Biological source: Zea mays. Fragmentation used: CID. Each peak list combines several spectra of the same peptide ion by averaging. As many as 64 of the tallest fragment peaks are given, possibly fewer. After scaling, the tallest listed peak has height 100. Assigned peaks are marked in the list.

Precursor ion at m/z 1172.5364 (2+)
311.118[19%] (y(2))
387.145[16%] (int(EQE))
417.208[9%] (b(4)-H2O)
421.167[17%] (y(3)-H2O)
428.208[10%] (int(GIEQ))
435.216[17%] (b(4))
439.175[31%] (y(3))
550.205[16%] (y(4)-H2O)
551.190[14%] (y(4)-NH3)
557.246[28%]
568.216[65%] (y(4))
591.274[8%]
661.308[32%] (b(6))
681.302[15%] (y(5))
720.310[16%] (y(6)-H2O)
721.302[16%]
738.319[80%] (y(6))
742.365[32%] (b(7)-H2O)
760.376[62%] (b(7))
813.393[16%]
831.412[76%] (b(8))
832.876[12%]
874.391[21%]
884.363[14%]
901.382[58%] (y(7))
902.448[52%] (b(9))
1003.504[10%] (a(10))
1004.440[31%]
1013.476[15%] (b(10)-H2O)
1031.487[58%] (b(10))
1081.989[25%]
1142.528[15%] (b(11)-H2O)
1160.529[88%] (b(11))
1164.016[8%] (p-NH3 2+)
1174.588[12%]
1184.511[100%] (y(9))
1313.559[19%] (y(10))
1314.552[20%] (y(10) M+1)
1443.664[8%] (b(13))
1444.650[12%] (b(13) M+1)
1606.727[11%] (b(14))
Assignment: IFSSPEVAAEEPWYGIEQEY (99%)
Chemical formula: C109H150N22O36
Matched intensity: 85%
Backbone bonds with an ion: 13 of 19
Order not fixed by the main ion series: I1-S4, P5-E6, P12-W13, E19-Y20